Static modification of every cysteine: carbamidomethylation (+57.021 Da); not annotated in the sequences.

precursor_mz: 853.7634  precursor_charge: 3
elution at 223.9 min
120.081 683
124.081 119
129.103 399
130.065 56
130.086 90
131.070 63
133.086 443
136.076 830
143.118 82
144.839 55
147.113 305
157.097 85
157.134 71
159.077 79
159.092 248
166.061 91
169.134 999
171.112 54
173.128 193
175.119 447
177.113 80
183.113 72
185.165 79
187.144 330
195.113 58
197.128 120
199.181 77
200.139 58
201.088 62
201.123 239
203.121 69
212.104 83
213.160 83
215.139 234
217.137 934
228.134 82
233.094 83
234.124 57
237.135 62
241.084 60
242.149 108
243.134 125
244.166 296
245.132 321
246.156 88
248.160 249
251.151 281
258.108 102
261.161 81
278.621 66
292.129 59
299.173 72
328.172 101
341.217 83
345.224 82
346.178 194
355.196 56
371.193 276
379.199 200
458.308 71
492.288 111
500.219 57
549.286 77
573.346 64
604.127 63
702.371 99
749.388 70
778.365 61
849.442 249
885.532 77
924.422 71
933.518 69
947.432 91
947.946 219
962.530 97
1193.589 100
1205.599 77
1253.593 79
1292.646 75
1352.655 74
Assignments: 129.103 y1-18, 130.086 y1-17, 147.113 y1, 217.137 a2, 245.132 b2, 248.160 y2, 328.172 b3-18, 346.178 b3, 371.193 int(IQE), 379.199 y3, 492.288 y4, 749.388 y6, 933.518 y8, 1193.589 y10, 1292.646 y11
Candidate: IMTLEESVQHVVMEAIQELMTK, good, 90%
Calculated monoisotopic mass: 2558.2794 Da; Precursor error: -4.3 ppm; Explained intensity: 27%; Backbone bonds with an ion: 10 of 21; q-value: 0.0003; Organism: Felis catus; Observed mass: 2558.268 Da

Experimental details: Taxonomy: Felis catus. Sample details: material: brain tissue; health: healthy. The sample was digested using trypsin. Peptides were fragmented with HCD and the spectra were recorded on Q Exactive HF.